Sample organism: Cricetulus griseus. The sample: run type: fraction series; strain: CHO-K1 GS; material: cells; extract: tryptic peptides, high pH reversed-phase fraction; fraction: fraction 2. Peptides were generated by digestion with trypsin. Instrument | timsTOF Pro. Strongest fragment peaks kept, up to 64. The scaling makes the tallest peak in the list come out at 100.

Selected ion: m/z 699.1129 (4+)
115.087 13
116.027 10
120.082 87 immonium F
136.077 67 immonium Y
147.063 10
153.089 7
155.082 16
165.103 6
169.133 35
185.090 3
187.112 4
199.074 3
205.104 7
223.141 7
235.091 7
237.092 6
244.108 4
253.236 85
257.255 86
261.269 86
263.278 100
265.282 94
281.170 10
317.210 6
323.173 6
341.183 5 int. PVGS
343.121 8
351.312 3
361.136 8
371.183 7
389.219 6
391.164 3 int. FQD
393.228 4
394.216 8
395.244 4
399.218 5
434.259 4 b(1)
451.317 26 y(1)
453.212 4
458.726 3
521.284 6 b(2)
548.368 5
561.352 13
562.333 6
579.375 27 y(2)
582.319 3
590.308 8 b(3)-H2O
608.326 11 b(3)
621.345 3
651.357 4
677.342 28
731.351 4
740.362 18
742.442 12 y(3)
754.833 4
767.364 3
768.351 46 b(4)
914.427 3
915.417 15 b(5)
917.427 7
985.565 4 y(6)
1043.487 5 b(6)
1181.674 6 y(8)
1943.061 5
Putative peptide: [TMTpro]-ESSC[Carbamidomethyl]FQDTGPQAPVGSVYQK[TMTpro] - 0.90
Chemical formula: C109[13C]14H191N27[15N]4O40S
Calculated monoisotopic mass: 2792.3936 Da
Error: +10.3 ppm
Explained intensity: 30%
Backbone bonds with an ion: 11 of 19
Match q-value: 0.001
Measured neutral mass: 2792.422 Da
Stretches of unproven order: D7-A12, P13-V14, G15-V17